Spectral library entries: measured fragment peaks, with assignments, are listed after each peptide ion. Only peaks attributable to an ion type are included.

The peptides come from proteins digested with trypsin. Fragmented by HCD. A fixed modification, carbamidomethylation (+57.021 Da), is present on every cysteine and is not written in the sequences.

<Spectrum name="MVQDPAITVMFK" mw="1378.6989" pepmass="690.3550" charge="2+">
<moz>147.113 203.121 231.116 282.181 284.126 294.182 332.166 383.229 425.220 453.760 566.300 625.338 738.421 809.463 906.511 1021.538 1132.576 1149.593</moz>
<relInt>351 999 313 86 70 212 49 62 454 235 72 299 201 80 925 297 107 109</relInt>
<label>"y1" "a2" "b2" "internal PAI" "internal DPA" "y2" "internal TVM" "internal PAIT" "y3" "y8^2" "y10-H2O^2" "y5" "y6" "y7" "y8" "y9" "y10-NH3" "y10"</label>
</Spectrum>
Estimated confidence: 99%

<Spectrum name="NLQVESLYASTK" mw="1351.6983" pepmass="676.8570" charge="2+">
<moz>147.112 171.076 173.128 183.113 189.087 199.071 200.139 201.124 210.123 211.108 217.082 228.134 242.150 248.160 322.140 335.192 338.184 339.165 356.192 406.230 554.288 554.788 569.295 682.375 769.404 880.442 898.452 997.519 1125.578</moz>
<relInt>106 37 56 267 145 26 999 42 32 95 146 291 55 39 36 196 36 37 319 291 135 149 339 58 326 110 583 534 267</relInt>
<label>"y1" "internal ST-H2O" "internal SL-CO" "internal SL-H2O" "internal ST" "internal ES-H2O" "a2" "internal SL" "b2-H2O" "b2-NH3" "internal ES" "b2" "internal LQ" "y2" "internal YAS" "y3" "b3-H2O" "b3-NH3" "b3" "y4" "y10-H2O^2" "y10-H2O^2 13C" "y5" "y6" "y7" "y8-H2O" "y8" "y9" "y10"</label>
</Spectrum>
Estimated confidence: 99%

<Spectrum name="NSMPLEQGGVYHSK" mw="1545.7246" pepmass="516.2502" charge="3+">
<moz>147.113 174.087 202.082 234.145 315.112 316.096 333.123 340.187 353.196 371.204 429.218 468.248 493.736 534.268 599.293 607.810 690.352 747.377 858.409 875.437 986.471 1004.477 1117.563</moz>
<relInt>348 568 804 474 447 179 417 522 114 456 131 109 208 675 110 999 228 974 505 417 194 632 210</relInt>
<label>"y1" "a2" "b2" "y2" "b3-H2O" "b3-NH3" "b3" "internal PLE" "y3-H2O" "y3" "y8-H2O^2" "internal PLEQ" "y9-H2O^2" "y4" "y11-NH3^2" "y11^2" "y6" "y7" "y8-NH3" "y8" "y9-H2O" "y9" "y10"</label>
</Spectrum>
Estimated confidence: 99%

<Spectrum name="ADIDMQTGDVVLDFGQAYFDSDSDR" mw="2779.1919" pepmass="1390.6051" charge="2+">
<moz>159.075 175.119 187.071 229.117 260.107 290.100 300.154 344.148 361.154 377.175 415.183 546.226 579.239 674.279 694.261 758.314 775.325 841.334 947.372 1004.383 1028.441 1046.445 1075.442 1145.517 1260.511 1407.579 1505.596 1522.617 1635.704 1734.766 1948.853 2005.895 2106.965</moz>
<relInt>46 326 78 89 68 74 80 65 98 556 380 293 735 112 272 97 123 538 125 516 138 161 458 141 576 903 103 724 999 566 169 494 226</relInt>
<label>"a2" "y1" "b2" "internal DI" "internal MQ" "internal SDS" "b3" "internal DID" "internal MQT" "y3" "b4" "b5" "y5" "b6" "y6" "b7-NH3" "b7" "y7" "b9" "y8" "b10-H2O" "b10" "y9" "b11" "y11" "y12" "y13-NH3" "y13" "y14" "y15" "y17" "y18" "y19"</label>
</Spectrum>
Estimated confidence: 99%

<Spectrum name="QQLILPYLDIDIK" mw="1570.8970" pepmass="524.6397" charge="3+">
<moz>147.113 199.180 201.123 227.175 229.118 233.128 239.114 240.097 242.150 242.187 249.160 257.124 260.197 261.123 277.155 342.203 344.145 352.197 353.181 355.234 370.208 374.208 375.223 392.182 455.299 457.230 465.281 466.269 483.292 488.309 488.773 568.384 578.366 596.377 603.334 716.419 856.489 879.486 976.536</moz>
<relInt>457 110 401 109 499 548 266 349 143 117 90 369 999 240 91 54 535 437 835 189 705 108 376 143 51 493 530 463 715 382 155 118 466 590 801 892 39 442 309</relInt>
<label>"y1" "internal LI-CO" "internal LD-CO" "internal LI" "internal LD" "internal PY-CO" "b2-H2O" "b2-NH3" "internal QL" "y2-H2O" "internal YL-CO" "b2" "y2" "internal PY" "internal YL" "internal LDI" "internal DID" "b3-H2O" "b3-NH3" "internal QLI" "b3" "internal LPY" "y3" "internal YLD" "a4" "internal LDID" "b4-H2O" "b4-NH3" "b4" "y4" "y8^2" "a5" "b5-H2O" "b5" "y5" "y6" "b7" "y7" "y8"</label>
</Spectrum>
Estimated confidence: 99%

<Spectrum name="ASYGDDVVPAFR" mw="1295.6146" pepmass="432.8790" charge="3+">
<moz>141.102 159.075 169.097 175.119 245.642 305.160 322.188 336.119 393.226 473.256 490.277 589.348</moz>
<relInt>22 25 47 112 183 38 61 43 151 45 999 53</relInt>
<label>"internal PA-CO" "b2" "internal PA" "y1" "y4^2" "y2-NH3" "y2" "internal YGD" "y3" "y4-NH3" "y4" "y5"</label>
</Spectrum>
Estimated confidence: 99%